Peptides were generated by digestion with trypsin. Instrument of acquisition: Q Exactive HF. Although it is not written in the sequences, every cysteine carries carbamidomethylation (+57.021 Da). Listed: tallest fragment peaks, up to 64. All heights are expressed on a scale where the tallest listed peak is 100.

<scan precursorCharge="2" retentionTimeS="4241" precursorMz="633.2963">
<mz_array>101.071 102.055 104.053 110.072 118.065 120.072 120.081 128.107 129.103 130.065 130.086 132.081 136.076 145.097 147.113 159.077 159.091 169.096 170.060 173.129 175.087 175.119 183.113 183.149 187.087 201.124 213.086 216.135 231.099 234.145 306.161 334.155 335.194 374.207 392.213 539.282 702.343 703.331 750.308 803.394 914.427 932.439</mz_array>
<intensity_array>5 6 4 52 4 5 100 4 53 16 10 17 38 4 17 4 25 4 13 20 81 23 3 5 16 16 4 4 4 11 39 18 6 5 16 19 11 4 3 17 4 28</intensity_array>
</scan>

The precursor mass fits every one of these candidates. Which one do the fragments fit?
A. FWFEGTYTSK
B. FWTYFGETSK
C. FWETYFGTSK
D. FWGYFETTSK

FWETYFGTSK, candidate C. b and y ions matched to peaks: 5 for A, 5 for B, 9 for C and 5 for D.

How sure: 99%
Ions assigned:
- y1 +K, 147.113
- y2 +S, 234.145
- y3 +T, 335.194
- y4 +G, 392.213
- y5 +F, 539.282
- y6 +Y, 702.343
- y7 +T, 803.394
- y8 +E, 932.439
- b2 +FW, 334.155
- y1-H2O, 129.103
- y1-NH3, 130.086
- y2-H2O, 216.135
- y4-H2O, 374.207
- y8-H2O, 914.427
- a2, 306.161
- internal GT, 159.077
- internal ET-H2O, 213.086
- internal ET, 231.099
- immonium E, 102.055
- immonium F, 120.081
- immonium Y, 136.076
- immonium W, 159.091